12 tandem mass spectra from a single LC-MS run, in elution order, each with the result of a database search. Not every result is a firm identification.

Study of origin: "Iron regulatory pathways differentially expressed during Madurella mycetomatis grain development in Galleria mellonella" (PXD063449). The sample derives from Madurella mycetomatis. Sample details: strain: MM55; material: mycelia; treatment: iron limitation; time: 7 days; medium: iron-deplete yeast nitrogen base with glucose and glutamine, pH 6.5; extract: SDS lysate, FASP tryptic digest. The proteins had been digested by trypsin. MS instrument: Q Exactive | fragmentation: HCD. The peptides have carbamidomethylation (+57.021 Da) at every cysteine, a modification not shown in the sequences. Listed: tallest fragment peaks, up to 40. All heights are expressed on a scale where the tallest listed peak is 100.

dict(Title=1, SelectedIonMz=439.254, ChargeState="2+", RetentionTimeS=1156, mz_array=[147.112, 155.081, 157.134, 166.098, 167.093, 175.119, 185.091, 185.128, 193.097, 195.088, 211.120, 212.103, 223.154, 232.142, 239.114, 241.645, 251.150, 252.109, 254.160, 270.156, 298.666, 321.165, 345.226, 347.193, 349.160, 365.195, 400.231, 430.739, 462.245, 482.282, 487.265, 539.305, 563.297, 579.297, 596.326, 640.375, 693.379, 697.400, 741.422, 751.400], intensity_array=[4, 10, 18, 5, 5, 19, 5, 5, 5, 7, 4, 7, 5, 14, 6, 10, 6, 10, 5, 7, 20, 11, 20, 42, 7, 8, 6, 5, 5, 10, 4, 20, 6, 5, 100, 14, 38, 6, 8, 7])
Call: HGLGAPGLR
Probability correct: 45%
Alternative assignments: other, probability 55%
Identified fragments: 345.23 y3, 175.12 y1, 365.20 b4, 195.09 b2, 167.09 a2, 430.74 precursor-NH3++

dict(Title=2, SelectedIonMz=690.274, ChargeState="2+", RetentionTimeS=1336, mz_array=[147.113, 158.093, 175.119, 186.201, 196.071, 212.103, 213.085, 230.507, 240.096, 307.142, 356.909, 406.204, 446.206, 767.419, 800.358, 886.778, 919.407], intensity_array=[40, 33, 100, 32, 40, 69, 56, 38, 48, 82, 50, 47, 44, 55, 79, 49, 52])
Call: GSSTSCFSCVCK
Probability correct: 60%
Alternative assignments: other, probability 40%
Identified fragments: 307.14 y2, 800.36 y6, 406.20 y3, 147.11 y1

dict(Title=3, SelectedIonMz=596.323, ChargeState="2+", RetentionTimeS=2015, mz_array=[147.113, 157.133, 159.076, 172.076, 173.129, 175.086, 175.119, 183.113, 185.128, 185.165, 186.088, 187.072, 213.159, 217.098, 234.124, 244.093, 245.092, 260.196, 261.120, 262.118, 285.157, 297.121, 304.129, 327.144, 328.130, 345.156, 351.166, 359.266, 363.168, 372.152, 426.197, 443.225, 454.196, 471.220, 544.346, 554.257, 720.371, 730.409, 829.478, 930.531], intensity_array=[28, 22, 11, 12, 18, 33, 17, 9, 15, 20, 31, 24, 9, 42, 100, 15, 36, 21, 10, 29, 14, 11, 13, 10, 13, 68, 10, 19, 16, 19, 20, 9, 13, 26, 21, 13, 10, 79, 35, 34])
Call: NFTVDDLLVR
Probability correct: 75%
Alternative assignments: other, probability 25%
Identified fragments: 234.12 a2, 730.41 y6, 345.16 b3-H2O, 245.09 b2-NH3, 829.48 y7, 930.53 y8, 262.12 b2, 185.17 int(LV-CO), 175.12 y1, 363.17 b3, 213.16 int(LV)

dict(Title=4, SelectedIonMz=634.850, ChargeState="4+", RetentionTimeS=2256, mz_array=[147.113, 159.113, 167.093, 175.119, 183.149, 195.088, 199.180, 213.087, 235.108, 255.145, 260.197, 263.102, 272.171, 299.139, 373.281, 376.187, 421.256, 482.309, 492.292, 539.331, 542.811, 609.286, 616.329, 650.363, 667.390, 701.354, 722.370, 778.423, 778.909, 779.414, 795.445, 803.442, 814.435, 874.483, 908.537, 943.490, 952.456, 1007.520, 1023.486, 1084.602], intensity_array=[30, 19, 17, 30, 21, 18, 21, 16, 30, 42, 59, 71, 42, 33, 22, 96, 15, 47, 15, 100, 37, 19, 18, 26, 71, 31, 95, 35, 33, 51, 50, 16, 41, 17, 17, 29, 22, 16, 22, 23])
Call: unassigned

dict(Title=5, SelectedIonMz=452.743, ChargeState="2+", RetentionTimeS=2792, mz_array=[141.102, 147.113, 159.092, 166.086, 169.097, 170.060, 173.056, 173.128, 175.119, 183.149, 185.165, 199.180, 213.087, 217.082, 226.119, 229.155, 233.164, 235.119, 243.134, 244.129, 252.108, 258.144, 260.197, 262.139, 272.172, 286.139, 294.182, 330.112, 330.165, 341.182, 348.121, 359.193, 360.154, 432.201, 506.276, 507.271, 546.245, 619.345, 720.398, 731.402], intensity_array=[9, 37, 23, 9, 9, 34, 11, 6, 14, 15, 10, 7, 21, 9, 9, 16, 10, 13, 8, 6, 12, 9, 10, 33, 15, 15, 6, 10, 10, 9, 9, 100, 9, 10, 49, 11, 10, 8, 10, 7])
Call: DGLIFPDK
Probability correct: 75%
Alternative assignments: other, probability 25%
Identified fragments: 359.19 y3, 147.11 y1, 262.14 y2, 286.14 b3, 173.06 b2, 258.14 a3, 341.18 y3-H2O, 360.15 int(FPD), 619.35 y5, 244.13 y2-H2O

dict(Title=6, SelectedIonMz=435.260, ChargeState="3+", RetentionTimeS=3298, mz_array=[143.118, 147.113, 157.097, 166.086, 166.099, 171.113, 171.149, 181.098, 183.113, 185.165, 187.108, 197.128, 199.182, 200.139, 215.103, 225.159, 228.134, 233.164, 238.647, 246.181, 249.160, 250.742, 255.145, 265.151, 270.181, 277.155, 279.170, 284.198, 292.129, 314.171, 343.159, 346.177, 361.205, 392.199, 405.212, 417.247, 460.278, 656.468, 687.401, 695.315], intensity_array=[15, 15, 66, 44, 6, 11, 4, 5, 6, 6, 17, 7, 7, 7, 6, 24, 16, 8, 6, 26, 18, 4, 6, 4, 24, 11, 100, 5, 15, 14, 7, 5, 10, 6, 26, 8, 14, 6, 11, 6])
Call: unassigned

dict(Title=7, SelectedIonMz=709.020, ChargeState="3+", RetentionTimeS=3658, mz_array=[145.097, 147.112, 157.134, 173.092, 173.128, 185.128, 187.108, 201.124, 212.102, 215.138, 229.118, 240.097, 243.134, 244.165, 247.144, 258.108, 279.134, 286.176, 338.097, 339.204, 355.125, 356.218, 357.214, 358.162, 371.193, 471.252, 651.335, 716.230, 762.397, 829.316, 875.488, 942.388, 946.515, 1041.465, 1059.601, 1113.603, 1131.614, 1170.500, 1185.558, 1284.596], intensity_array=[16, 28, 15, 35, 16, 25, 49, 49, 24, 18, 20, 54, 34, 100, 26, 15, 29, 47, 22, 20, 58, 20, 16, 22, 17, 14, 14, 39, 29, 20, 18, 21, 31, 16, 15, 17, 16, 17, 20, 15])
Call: EQDIELLVHSDCTDILPK
Probability correct: 60%
Alternative assignments: other, probability 40%
Identified fragments: 244.17 y2, 355.13 b3-H2O, 240.10 b2-H2O, 147.11 y1, 358.16 int(DIE), 1185.56 y10, 356.22 int(IEL), 258.11 b2

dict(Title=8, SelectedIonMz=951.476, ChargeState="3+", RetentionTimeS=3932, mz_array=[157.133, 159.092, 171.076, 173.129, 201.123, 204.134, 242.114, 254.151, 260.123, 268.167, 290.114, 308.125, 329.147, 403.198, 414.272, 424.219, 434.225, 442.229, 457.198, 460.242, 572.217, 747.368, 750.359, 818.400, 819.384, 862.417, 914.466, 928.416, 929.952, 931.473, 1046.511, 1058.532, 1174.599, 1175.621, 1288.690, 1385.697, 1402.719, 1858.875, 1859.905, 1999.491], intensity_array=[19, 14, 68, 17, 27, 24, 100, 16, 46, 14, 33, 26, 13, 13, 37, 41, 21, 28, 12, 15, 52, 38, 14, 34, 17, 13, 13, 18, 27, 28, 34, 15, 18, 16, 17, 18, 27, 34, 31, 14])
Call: no peptide assigned

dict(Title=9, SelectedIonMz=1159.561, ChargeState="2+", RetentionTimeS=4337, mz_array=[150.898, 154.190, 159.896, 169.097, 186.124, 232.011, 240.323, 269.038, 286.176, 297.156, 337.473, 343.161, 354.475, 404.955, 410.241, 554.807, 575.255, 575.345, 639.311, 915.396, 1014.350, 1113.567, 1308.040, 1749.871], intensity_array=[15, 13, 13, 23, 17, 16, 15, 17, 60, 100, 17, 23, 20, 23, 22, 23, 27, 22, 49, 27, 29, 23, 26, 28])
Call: IGGDPAQIGNWPQHPDFTTPGI
Probability correct: 60%
Alternative assignments: other, probability 40%
Identified fragments: 297.16 int(PAQ), 286.18 y3, 639.31 b7, 575.26 int(PQHPD), 343.16 b4, 410.24 int(PAQI)

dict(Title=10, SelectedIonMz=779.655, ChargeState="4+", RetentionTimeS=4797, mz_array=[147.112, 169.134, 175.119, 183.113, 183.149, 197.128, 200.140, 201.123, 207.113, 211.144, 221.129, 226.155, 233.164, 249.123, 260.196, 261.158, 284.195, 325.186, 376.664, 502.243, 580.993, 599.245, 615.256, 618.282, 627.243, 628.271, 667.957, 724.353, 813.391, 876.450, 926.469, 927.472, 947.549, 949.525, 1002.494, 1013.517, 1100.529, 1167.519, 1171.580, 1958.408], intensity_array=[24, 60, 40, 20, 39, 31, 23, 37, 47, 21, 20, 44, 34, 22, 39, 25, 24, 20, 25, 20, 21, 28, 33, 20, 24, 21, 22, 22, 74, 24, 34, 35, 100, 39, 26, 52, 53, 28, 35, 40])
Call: unassigned

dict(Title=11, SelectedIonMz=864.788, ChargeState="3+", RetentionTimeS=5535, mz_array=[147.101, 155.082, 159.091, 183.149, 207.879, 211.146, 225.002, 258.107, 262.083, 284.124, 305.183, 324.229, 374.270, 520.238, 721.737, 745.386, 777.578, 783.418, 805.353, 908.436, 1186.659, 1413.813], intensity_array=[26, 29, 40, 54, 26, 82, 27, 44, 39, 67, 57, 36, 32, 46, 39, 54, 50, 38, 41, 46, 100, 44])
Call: AGEYQFLVDGVNIPLITQETVTGK
Probability correct: 60%
Alternative assignments: other, probability 40%
Identified fragments: 1186.66 y11, 305.18 y3, 745.39 y7-NH3, 908.44 b8, 258.11 b3, 1413.81 y13, 324.23 int(IPL)

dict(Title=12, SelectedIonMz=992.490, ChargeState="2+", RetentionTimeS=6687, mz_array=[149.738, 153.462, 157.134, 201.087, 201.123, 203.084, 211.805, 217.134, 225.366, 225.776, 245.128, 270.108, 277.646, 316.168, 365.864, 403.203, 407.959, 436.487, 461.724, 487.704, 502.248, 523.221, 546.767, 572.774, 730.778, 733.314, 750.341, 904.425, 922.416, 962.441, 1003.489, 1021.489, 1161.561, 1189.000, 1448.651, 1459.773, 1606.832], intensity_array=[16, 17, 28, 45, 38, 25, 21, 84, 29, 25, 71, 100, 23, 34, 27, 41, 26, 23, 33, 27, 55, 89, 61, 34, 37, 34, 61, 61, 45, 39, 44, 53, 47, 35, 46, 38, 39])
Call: no confident match